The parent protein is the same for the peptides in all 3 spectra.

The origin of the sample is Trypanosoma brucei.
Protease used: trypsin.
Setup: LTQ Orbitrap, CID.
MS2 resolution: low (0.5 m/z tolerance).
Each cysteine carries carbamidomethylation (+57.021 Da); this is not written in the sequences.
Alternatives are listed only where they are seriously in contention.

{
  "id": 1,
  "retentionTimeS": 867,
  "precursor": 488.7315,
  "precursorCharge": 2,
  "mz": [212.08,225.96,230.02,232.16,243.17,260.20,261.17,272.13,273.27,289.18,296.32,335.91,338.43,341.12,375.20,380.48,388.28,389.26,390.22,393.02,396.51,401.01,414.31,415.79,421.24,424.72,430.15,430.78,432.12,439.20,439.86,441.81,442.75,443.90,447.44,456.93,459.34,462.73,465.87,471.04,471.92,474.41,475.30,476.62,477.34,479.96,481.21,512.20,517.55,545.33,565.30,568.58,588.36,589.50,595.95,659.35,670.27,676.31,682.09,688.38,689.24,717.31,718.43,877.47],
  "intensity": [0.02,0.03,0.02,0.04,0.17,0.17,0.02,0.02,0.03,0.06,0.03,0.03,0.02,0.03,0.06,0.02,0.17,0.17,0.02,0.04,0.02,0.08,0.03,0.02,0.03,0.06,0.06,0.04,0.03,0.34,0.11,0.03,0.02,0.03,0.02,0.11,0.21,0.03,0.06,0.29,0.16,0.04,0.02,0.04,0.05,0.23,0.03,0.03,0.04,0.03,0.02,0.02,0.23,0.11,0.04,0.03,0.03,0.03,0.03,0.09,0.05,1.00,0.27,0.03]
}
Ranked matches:
#1 VCEEAVNR (secure, 99%)
Annotated peaks: 232.16 = a2+, 243.17 = b2-NH3+, 260.20 = b2+, 289.18 = y2+, 388.28 = y3+, 389.26 = b3+, 390.22 = b3+ 13C, 439.20 = y7++, 459.34 = y4+, 479.96 = prec-H2O++, 588.36 = y5+, 589.50 = y5+ 13C, 670.27 = b6-H2O+, 688.38 = b6+, 689.24 = b6+ 13C, 717.31 = y6+, 718.43 = y6+ 13C, 877.47 = y7+

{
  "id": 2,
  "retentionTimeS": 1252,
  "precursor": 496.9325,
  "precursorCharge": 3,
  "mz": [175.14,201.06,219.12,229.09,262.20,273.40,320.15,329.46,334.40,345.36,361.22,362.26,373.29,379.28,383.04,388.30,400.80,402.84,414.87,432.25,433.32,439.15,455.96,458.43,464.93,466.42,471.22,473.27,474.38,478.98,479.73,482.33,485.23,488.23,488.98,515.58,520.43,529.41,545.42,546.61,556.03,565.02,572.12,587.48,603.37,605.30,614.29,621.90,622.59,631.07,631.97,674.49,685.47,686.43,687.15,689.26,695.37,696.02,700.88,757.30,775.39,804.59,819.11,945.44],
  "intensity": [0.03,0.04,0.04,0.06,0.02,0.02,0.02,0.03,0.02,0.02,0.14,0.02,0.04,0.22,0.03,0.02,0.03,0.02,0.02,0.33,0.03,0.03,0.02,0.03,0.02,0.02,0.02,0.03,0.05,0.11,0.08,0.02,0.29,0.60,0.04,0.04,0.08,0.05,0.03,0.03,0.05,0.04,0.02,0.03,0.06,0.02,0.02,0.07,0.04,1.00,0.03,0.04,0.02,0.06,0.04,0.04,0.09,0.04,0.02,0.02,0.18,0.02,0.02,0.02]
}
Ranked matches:
#1 VESNRVDGSLAVSR (secure, 99%)
Annotated peaks: 175.14 = y1+, 201.06 = a2+, 229.09 = b2+, 361.22 = y3+, 362.26 = y3+ 13C, 400.80 = b7++, 402.84 = y8++, 432.25 = y4+, 433.32 = y4+ 13C, 520.43 = b10-H2O++, 529.41 = b10++, 545.42 = y5+, 587.48 = y11++, 631.07 = y12++, 685.47 = b6+, 689.26 = y7+, 695.37 = y13++, 804.59 = y8+

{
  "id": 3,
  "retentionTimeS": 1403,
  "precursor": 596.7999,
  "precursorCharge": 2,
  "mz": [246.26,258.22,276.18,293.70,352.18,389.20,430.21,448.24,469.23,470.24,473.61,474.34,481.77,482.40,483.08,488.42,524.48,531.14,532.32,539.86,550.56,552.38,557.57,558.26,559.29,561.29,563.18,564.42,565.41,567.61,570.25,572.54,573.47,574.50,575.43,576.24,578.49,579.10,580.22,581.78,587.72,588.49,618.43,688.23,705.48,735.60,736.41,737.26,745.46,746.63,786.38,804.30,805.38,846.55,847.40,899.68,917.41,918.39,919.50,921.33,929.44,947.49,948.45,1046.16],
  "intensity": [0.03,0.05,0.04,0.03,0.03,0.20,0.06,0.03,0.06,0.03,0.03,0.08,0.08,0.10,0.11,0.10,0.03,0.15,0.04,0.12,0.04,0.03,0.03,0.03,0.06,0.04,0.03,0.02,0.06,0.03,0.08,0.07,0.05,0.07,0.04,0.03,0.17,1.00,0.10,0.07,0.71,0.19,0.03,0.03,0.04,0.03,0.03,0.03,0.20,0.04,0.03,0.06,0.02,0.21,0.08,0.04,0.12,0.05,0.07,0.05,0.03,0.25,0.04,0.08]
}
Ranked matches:
#1 GGMTTQEVLEK (secure, 99%)
Annotated peaks: 246.26 = b3+, 258.22 = y2-H2O+, 276.18 = y2+, 389.20 = y3+, 430.21 = b5-H2O+, 448.24 = b5+, 488.42 = y4+, 539.86 = y9++, 558.26 = b6-H2O+, 587.72 = prec-H2O++, 688.23 = b7-NH3+, 745.46 = y6+, 746.63 = y6+ 13C, 786.38 = b8-H2O+, 804.30 = b8+, 805.38 = b8+ 13C, 846.55 = y7+, 847.40 = y7+ 13C, 917.41 = b9+, 918.39 = b9+ 13C, 929.44 = y8-H2O+, 947.49 = y8+, 948.45 = y8+ 13C

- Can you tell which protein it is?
  Protein phosphatase 2C, putative (Tb11.03.0390, Q387H4).

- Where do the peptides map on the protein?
  VESNRVDGSLAVSR (165-178), VCEEAVNR (255-262), GGMTTQEVLEK (313-323).

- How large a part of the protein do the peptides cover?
  Together they cover 33 out of 408 residues (8%).